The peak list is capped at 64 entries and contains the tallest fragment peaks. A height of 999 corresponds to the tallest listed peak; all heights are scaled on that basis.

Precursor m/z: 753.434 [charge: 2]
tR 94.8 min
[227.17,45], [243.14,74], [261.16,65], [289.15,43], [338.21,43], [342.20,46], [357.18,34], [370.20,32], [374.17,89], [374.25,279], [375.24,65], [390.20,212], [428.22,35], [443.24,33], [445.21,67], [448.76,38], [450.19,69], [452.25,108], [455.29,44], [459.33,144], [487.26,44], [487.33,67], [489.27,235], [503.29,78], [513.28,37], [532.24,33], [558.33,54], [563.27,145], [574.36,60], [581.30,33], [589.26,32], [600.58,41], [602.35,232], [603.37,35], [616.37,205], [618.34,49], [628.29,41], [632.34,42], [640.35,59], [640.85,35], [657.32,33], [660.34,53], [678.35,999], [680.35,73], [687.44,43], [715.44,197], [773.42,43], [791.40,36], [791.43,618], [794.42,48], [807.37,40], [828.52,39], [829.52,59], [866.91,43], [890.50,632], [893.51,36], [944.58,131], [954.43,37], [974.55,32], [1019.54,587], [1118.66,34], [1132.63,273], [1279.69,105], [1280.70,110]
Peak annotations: 452.25 -> y4, 581.30 -> y5 +E, 678.35 -> y6 +P, 791.43 -> y7 +L, 890.50 -> y8 +V, 1019.54 -> y9 +E, 1132.63 -> y10 +L, 1279.69 -> y11 +F, 640.35 -> y11 2+, 227.17 -> b2 +IL, 374.25 -> b3 +F, 487.33 -> b4 +L, 616.37 -> b5 +E, 715.44 -> b6 +V, 828.52 -> b7 +L, 660.34 -> y6-H2O, 773.42 -> y7-H2O, 459.33 -> a4, 687.44 -> a6, 243.14 -> LE internal, 261.16 -> LF internal, 342.20 -> LEV internal, 374.17 -> PEF internal, 390.20 -> FLE internal, 445.21 -> PEFA internal, 487.26 -> LPEF internal, 489.27 -> FLEV internal, 503.29 -> LFLE internal, 532.24 -> PEFAS internal, 1280.70 -> y11 M+1
Proposed peptides:
* ILFLEVLPEFASK (99%)
Modifications: none
Monoisotopic mass: 1504.8541 Da
Matched intensity: 75%
Bonds covered: 8 of 12
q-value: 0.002
Measured neutral mass: 1504.853 Da
Specificity: one end was not made by the enzyme
Residues the ladder does not order: F10-K13

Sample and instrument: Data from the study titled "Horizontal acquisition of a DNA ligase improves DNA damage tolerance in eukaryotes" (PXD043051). The sample material stems from Adineta vaga. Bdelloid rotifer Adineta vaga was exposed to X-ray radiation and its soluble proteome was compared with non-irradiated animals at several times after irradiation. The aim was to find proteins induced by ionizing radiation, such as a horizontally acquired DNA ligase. Experimental condition: material: whole animal soluble protein extract. Peptides were produced with trypsin as the protease. Run on timsTOF Pro.